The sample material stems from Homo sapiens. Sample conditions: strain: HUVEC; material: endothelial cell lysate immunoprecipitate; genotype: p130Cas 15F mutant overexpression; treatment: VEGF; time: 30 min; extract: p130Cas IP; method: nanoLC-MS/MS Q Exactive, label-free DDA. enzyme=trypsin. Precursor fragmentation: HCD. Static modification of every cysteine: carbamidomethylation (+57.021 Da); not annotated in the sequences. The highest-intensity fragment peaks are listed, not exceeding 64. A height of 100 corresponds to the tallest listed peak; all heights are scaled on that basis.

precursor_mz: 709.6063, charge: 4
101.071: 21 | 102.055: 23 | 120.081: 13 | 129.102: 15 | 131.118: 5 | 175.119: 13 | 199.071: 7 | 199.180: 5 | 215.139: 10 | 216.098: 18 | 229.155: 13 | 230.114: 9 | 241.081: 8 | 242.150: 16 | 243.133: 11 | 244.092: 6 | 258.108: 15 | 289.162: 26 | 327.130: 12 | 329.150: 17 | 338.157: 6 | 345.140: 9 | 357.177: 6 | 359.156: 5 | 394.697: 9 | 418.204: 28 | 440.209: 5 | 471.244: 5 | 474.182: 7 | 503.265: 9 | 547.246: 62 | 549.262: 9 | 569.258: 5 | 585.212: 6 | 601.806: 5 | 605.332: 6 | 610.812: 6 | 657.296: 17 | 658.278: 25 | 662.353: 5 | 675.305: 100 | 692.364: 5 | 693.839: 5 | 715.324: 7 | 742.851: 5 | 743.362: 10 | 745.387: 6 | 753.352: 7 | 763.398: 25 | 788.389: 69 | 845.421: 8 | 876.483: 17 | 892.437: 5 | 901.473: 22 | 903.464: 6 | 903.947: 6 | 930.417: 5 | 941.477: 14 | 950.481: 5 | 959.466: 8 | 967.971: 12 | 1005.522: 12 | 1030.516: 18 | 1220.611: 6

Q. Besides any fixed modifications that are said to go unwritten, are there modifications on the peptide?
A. None to report.

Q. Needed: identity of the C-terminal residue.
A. Residue: arginine (R).

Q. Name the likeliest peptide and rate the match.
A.
#1 LTKDFSALESQLQDTQELLQEENR 0.99

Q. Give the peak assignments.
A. [(175.12, "y1 +R"), (289.16, "y2 +N"), (418.20, "y3 +E"), (547.25, "y4 +E"), (675.31, "y5 +Q"), (338.16, "y5(2+)"), (788.39, "y6 +L"), (394.70, "y6(2+)"), (901.47, "y7 +L"), (1030.52, "y8 +E"), (215.14, "b2 +LT"), (605.33, "b5 +KDF"), (692.36, "b6 +S"), (763.40, "b7 +A"), (876.48, "b8 +L"), (1005.52, "b9 +E"), (503.27, "b9(2+)"), (1220.61, "b11 +SQ"), (610.81, "b11(2+)"), (967.97, "b17(2+)"), (657.30, "y5-H2O"), (658.28, "y5-NH3"), (329.15, "y5-H2O(2+)"), (742.85, "y12-H2O(2+)"), (745.39, "b7-H2O"), (601.81, "b11-H2O(2+)"), (959.47, "b17-NH3(2+)"), (216.10, "int SQ"), (230.11, "int TQ"), (242.15, "int QL"), (243.13, "int LE"), (244.09, "int QD"), (258.11, "int QE"), (327.13, "int ESQ-H2O"), (345.14, "int ESQ"), (357.18, "int LQD"), (359.16, "int TQE"), (474.18, "int DTQE"), (101.07, "immonium Q"), (102.06, "immonium E"), (120.08, "immonium F")]